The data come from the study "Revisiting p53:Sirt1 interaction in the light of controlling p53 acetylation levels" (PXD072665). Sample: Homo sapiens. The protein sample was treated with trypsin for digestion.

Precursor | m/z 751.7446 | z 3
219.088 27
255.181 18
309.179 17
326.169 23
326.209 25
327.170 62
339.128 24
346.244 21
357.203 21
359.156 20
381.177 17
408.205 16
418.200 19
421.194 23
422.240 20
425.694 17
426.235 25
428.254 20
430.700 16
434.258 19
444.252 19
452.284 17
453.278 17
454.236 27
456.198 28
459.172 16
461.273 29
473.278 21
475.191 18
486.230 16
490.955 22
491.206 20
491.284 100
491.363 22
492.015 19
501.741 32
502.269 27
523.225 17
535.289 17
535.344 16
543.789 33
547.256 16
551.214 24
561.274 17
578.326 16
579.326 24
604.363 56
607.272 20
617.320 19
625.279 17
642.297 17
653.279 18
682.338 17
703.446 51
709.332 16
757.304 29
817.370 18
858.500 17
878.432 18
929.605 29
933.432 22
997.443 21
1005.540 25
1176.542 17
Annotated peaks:
y4: 434.258
y5: 491.284
y6: 604.363
y7: 703.446
y9: 929.605
b8: 997.443
y5-H2O: 473.278
b7-H2O^2: 425.694
b8-CH4SO: 933.432
internal DKD: 359.156
internal DEVD: 459.172
internal KYDK: 535.289
Candidates:
#1 AM[Oxidation]KYDKDEVDLLIVIGSSLK	probable
PTMs: oxidation on M2; Elemental formula: C100H169N23O33S; Monoisotopic mass: 2252.1974 Da; Precursor error: +6.5 ppm; Intensity explained: 26%; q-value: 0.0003; From protein: NAD-dependent protein deacetylase sirtuin-1 (SIRT1, Q96EB6); Organism: Homo sapiens